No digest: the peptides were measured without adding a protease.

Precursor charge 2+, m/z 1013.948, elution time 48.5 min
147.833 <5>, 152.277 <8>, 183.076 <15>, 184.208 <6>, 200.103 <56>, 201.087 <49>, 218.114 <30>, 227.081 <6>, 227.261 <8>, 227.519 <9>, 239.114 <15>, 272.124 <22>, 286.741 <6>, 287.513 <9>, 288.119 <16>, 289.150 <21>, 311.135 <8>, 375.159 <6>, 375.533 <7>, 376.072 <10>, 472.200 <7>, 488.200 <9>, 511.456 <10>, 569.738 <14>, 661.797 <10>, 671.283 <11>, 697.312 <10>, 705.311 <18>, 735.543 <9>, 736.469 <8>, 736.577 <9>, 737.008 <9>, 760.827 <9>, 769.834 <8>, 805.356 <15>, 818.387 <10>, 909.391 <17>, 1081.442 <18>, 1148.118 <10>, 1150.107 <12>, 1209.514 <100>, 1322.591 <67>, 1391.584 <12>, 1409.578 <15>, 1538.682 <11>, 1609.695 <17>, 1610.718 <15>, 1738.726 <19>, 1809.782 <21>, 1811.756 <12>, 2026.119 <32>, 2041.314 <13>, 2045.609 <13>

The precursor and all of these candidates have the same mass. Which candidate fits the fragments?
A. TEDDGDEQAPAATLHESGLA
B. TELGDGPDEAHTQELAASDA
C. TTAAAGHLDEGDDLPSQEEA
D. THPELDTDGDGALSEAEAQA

Result: D, THPELDTDGDGALSEAEAQA. Matches (b and y ions) = 0 for A, 0 for B, 0 for C and 17 for D.

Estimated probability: 0.99
Peak labels: 218.114 -> y2, 289.150 -> y3, 705.311 -> y7, 818.387 -> y8, 239.114 -> b2, 909.391 -> b8, 1081.442 -> b10, 569.738 -> b11^2, 1209.514 -> b12, 1322.591 -> b13, 661.797 -> b13^2, 1538.682 -> b15, 769.834 -> b15^2, 1609.695 -> b16, 805.356 -> b16^2, 1738.726 -> b17, 1809.782 -> b18, 200.103 -> y2-18, 201.087 -> y2-17, 272.124 -> y3-17, 472.200 -> y5-17, 1391.584 -> b14-18, 760.827 -> b15-18^2, 288.119 -> internal-SEA, 671.283 -> internal-PELDTD